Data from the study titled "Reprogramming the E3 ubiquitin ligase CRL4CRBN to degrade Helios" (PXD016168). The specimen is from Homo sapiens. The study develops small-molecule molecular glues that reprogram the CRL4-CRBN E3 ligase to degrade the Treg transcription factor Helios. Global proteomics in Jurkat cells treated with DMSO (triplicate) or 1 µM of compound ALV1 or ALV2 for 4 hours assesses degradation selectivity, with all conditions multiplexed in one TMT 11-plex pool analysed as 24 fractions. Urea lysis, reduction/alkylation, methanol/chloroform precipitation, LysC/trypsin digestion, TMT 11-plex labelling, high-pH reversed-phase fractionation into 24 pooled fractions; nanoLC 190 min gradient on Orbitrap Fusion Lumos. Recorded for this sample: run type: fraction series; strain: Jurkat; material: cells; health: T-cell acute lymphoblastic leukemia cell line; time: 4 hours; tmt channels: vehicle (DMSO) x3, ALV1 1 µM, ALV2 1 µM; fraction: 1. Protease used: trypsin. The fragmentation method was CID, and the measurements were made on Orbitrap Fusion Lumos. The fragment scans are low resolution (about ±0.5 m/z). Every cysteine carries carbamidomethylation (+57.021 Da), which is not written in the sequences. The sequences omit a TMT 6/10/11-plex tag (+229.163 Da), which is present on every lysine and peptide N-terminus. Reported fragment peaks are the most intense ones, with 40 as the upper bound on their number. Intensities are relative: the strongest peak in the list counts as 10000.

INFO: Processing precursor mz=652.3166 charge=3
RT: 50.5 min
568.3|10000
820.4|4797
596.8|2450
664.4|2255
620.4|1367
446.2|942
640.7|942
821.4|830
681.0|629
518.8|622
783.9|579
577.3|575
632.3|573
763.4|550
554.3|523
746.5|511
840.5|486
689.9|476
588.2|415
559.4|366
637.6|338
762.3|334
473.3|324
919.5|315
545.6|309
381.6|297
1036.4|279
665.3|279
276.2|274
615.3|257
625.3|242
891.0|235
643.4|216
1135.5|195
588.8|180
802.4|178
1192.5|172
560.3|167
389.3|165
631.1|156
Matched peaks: 276.2 -> y2, 389.3 -> y3, 446.2 -> y4, 568.3 -> b7^2, 577.3 -> y5, 596.8 -> b8^2, 615.3 -> b3, 664.4 -> y6, 665.3 -> y6+i, 681.0 -> b10-H2O^2, 689.9 -> b10^2, 762.3 -> b4, 763.4 -> y7, 783.9 -> b12^2, 820.4 -> y8, 821.4 -> y8+i, 840.5 -> b13^2, 891.0 -> b14^2, 919.5 -> y9, 1036.4 -> b6, 1135.5 -> b7, 1192.5 -> b8
Call: QEQM(ox)CNVGVSMGLTR
Certainty: 99%
Backbone bonds with an ion: 11 of 14 | Protein: Guanine nucleotide-binding protein-like 3 (GNL3, Q9BVP2) | Location: 276-290 | Organism: Homo sapiens | Residues the ladder does not order: Q1-Q3, C5-N6